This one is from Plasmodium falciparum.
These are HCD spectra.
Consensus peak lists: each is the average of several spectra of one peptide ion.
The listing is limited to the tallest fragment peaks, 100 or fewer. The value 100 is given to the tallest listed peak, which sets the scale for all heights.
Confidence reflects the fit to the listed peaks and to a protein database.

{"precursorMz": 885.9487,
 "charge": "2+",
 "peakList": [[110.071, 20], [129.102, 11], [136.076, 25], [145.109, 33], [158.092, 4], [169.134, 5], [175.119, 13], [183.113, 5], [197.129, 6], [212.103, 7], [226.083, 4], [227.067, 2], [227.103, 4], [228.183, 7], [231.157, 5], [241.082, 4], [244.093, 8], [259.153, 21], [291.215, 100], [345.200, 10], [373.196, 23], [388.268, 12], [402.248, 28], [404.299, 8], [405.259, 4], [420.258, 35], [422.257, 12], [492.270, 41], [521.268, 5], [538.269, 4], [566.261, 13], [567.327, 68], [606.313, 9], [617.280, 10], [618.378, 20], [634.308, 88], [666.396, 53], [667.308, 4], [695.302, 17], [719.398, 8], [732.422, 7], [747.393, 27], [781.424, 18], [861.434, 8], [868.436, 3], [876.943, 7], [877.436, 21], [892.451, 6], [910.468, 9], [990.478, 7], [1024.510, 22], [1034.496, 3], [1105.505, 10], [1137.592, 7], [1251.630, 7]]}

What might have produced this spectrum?
(itraq4)-NNFNINEDVFEK(itraq4)
Conf.: 0.99

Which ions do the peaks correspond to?
291.215: y1, 634.308: b4, 567.327: y3, 666.396: y4, 492.270: a3, 420.258: y2, 145.109: tag ion, 402.248: y2-H2O, 747.393: b5, 373.196: b2, 1024.510: y7, 877.436: parent-NH3^2, 259.153: b1, 781.424: y5, 617.280: b4-NH3, 1105.505: b8, 345.200: a2, 910.468: y6, 606.313: a4, 719.398: a5, 244.093: int NE, 861.434: b6, 1251.630: y9, 1137.592: y8, 990.478: b7, 876.943: parent-H2O^2, 892.451: y6-H2O, 231.157: a1, 226.083: int NE-H2O

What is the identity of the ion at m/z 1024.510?
It is y7 at m/z 1024.510: the last 7 residues (NEDVFEK), charge 1+.